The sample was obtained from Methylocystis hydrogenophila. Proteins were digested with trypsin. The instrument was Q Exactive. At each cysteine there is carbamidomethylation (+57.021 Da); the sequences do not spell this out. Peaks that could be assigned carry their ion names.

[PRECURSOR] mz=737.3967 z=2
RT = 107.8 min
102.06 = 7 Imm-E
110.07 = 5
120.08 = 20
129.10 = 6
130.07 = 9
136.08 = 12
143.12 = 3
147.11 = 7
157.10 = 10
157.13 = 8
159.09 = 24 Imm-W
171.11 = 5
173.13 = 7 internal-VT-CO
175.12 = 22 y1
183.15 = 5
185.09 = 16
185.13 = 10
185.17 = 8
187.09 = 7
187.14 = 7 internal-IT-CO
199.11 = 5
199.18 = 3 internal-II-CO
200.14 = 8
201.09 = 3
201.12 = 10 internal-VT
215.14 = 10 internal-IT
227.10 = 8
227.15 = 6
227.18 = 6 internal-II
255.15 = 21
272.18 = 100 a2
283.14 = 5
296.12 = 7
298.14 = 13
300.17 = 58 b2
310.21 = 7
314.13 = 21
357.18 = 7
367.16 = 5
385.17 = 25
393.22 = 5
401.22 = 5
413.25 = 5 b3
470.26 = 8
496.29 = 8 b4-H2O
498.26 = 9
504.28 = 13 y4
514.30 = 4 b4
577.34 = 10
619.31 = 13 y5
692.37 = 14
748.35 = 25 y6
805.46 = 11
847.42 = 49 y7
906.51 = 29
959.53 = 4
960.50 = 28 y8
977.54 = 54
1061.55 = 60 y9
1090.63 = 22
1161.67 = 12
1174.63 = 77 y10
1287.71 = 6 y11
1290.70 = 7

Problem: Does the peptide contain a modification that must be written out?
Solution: Modifications to report: none.

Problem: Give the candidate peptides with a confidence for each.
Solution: WIITLVEDVTER
ID confidence: 99%
Lower-ranked matches: none in contention